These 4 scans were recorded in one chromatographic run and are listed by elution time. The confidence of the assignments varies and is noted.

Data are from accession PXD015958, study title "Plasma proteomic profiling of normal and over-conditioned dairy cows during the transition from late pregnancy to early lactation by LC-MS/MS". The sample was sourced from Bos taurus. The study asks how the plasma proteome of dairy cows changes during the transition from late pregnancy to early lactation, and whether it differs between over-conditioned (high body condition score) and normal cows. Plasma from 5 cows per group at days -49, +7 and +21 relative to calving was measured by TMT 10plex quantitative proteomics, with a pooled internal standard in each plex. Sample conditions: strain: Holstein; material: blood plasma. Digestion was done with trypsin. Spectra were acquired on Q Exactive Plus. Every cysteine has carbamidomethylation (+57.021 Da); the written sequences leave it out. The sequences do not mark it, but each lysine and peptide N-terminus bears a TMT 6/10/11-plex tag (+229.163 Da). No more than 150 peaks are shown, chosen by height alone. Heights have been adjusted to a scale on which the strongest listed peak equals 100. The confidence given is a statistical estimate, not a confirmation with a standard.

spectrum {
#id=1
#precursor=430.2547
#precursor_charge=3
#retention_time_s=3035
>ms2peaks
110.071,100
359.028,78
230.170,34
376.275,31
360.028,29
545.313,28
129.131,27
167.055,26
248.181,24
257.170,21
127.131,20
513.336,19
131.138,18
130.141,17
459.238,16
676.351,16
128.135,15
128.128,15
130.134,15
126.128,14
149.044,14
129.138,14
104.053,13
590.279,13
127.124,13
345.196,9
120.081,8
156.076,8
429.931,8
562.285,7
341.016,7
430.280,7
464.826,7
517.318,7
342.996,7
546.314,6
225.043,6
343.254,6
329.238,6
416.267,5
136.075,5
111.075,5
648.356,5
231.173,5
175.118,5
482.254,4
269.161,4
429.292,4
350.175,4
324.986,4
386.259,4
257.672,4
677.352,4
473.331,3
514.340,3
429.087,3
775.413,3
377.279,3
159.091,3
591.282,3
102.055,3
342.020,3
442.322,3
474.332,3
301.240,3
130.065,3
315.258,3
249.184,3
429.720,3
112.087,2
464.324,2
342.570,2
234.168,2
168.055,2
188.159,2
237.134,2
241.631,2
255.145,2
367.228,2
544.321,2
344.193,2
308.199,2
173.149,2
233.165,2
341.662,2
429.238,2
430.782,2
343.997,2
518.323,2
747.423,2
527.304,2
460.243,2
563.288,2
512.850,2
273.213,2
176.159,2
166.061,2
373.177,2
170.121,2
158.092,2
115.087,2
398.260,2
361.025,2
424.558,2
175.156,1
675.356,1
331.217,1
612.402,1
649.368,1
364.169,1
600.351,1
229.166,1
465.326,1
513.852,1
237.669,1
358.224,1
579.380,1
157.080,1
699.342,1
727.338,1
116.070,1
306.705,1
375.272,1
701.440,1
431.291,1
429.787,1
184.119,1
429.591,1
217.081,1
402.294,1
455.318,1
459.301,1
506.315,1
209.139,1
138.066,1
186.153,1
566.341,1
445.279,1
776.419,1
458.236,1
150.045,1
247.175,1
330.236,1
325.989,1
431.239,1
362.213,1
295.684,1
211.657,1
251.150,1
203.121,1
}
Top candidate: VSEMVHK selected as M+1 - 98%
Explained intensity: 52%
Peak assignments: imm E at 102.055 | imm M at 104.053 | imm H at 110.071 | imm H isotope at 111.075 | tag reporter at 126.128 | tag reporter at 127.124 | tag reporter at 127.131 | tag reporter at 128.128 | tag reporter at 128.135 | tag reporter at 129.131 | tag reporter at 129.138 | tag reporter at 130.134 | tag reporter at 130.141 | tag reporter at 131.138 | intact tag at 230.170 | intact tag isotope at 231.173 | y2++ at 257.170 | y2++ isotope at 257.672 | a1+ at 301.240 | y3++ at 306.705 | b1+ at 329.238 | y1+ at 376.275 | y1+ isotope at 377.279 | b2-H2O+ at 398.260 | b2+ at 416.267 | y2+ at 513.336 | y2+ isotope at 514.340 | a3+ at 517.318 | a3+ isotope at 518.323 | b3-H2O+ at 527.304 | b3+ at 545.313 | b3+ isotope at 546.314 | y3+ at 612.402 | a4+ at 648.356 | b4+ at 676.351 | b4+ isotope at 677.352

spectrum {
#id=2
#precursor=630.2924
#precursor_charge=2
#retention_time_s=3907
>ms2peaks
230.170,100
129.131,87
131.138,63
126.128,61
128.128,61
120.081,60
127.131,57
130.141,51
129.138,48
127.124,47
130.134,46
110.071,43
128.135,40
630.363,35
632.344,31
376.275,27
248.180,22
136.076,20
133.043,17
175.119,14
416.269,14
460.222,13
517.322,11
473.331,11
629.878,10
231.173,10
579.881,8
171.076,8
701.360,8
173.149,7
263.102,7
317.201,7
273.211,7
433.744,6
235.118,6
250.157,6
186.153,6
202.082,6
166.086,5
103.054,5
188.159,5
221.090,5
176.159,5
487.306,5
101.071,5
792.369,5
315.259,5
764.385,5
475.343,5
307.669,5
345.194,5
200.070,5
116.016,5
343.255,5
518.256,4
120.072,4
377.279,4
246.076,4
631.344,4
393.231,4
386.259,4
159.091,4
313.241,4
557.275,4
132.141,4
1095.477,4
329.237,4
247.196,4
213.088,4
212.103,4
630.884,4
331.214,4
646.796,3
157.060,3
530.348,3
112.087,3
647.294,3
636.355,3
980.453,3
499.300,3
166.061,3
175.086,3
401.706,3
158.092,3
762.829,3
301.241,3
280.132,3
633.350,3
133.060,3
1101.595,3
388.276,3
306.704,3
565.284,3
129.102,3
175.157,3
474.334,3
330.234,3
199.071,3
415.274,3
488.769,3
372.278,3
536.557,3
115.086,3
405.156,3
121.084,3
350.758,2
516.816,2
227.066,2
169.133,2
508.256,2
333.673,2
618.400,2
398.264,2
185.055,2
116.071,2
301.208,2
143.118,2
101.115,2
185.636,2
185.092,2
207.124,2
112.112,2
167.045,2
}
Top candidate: SVTDCTSNF - 85%
Explained intensity: 61%
Peak assignments: imm F at 120.081 | imm F isotope at 121.084 | tag reporter at 126.128 | tag reporter at 127.124 | tag reporter at 127.131 | tag reporter at 128.128 | tag reporter at 128.135 | tag reporter at 129.131 | tag reporter at 129.138 | tag reporter at 130.134 | tag reporter at 130.141 | tag reporter at 131.138 | tag reporter isotope at 132.141 | imm C(cam) at 133.043 | y1+ at 166.086 | intact tag at 230.170 | intact tag isotope at 231.173 | y2-NH3+ at 263.102 | b1+ at 317.201 | a2+ at 388.276 | b2+ at 416.269 | b4+ at 632.344 | b4+ isotope at 633.350 | b5+ at 792.369 | b7+ at 980.453

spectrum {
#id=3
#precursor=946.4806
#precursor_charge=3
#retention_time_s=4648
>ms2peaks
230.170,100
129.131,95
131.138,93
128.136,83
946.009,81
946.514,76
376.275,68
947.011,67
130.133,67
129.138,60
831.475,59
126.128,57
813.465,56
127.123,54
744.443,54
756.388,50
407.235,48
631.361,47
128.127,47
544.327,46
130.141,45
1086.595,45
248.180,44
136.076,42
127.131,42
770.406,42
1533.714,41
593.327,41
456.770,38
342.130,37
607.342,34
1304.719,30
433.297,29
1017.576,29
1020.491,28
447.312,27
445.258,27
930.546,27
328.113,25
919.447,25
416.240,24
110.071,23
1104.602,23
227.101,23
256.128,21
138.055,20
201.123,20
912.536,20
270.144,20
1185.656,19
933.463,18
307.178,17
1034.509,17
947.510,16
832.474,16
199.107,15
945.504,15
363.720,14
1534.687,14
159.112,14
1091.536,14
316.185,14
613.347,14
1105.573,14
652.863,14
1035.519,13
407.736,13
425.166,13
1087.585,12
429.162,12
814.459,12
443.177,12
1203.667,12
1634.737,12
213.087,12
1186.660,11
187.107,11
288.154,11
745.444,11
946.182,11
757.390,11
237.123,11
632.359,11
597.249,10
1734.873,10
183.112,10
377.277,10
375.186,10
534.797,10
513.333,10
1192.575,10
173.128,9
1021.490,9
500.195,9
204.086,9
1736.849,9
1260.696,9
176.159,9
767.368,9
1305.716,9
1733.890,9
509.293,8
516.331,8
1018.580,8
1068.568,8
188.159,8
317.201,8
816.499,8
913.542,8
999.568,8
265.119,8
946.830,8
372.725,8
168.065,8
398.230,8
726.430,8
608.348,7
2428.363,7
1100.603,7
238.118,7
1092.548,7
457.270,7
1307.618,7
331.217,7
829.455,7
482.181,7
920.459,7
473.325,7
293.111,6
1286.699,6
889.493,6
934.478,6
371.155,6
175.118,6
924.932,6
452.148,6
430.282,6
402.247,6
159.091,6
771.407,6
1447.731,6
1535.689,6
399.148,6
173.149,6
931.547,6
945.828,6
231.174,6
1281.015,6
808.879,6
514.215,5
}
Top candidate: SQVSLSVSSVTPEDTASYYCAK - 75%
Peak assignments: tag reporter at 126.128 | tag reporter at 127.123 | tag reporter at 127.131 | tag reporter at 128.127 | tag reporter at 128.136 | tag reporter at 129.131 | tag reporter at 129.138 | tag reporter at 130.133 | tag reporter at 130.141 | tag reporter at 131.138 | imm Y at 136.076 | VS-CO internal at 159.112 | SL-CO internal at 173.128 | SL-H2O internal at 183.112 | VS internal at 187.107 | TP internal at 199.107 | SL internal at 201.123 | PE internal at 227.101 | intact tag at 230.170 | intact tag isotope at 231.174 | SLS-H2O internal at 270.144 | SLS internal at 288.154 | b1+ at 317.201 | PED internal at 342.130 | SSVT internal at 375.186 | y1+ at 376.275 | y1+ isotope at 377.277 | y2-NH3+ at 430.282 | TPED internal at 443.177 | b2+ at 445.258 | y2+ at 447.312 | PEDTA internal at 514.215 | a3+ at 516.331 | b3+ at 544.327 | y3+ at 607.342 | y3+ isotope at 608.348 | b4-H2O+ at 613.347 | b4+ at 631.361 | b4+ isotope at 632.359 | b5-H2O+ at 726.430 | b5+ at 744.443 | b5+ isotope at 745.444 | y11++ at 767.368 | y4+ at 770.406 | y4+ isotope at 771.407 | y12-H2O++ at 808.879 | b6-H2O+ at 813.465 | b6+ at 831.475 | b6+ isotope at 832.474 | b7-H2O+ at 912.536 | b7-H2O+ isotope at 913.542 | b7+ at 930.546 | b7+ isotope at 931.547 | y5+ at 933.463 | b8-H2O+ at 999.568 | b8+ at 1017.576 | b8+ isotope at 1018.580 | y6+ at 1020.491 | y6+ isotope at 1021.490 | b9-H2O+ at 1086.595 | y7+ at 1091.536 | y7+ isotope at 1092.548 | b9+ at 1104.602 | b10-H2O+ at 1185.656 | b10-H2O+ isotope at 1186.660 | y8+ at 1192.575 | b10+ at 1203.667 | b11-H2O+ at 1286.699 | b11+ at 1304.719 | b11+ isotope at 1305.716 | y9+ at 1307.618 | y11+ at 1533.714 | y12+ at 1634.737

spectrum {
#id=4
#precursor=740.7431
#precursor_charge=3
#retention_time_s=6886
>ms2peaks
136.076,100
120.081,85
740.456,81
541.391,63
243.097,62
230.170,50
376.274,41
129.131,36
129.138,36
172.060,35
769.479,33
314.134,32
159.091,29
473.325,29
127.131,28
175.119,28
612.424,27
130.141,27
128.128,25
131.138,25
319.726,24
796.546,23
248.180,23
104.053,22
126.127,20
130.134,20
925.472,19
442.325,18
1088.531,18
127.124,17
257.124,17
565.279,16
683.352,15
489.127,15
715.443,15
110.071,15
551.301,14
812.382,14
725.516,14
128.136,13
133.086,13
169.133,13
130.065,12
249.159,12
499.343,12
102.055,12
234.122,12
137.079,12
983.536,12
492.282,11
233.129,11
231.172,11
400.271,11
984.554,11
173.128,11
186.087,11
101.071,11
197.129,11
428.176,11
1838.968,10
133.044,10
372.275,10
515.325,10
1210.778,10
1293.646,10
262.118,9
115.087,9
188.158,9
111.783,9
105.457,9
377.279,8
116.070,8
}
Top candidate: VIVPMM(ox)TLYLETPYFR selected as M+2 - 85%
Explained intensity: 49%
Peak assignments: imm E at 102.055 | imm M at 104.053 | imm F at 120.081 | tag reporter at 126.127 | tag reporter at 127.124 | tag reporter at 127.131 | tag reporter at 128.128 | tag reporter at 128.136 | tag reporter at 129.131 | tag reporter at 129.138 | tag reporter at 130.134 | tag reporter at 130.141 | tag reporter at 131.138 | imm Y at 136.076 | imm Y isotope at 137.079 | y1+ at 175.119 | intact tag at 230.170 | intact tag isotope at 231.172 | b2+ at 442.325 | b3+ at 541.391 | y4-NH3+ at 565.279 | y5+ at 683.352 | b5+ at 769.479 | y6+ at 812.382 | y7+ at 925.472 | y8+ at 1088.531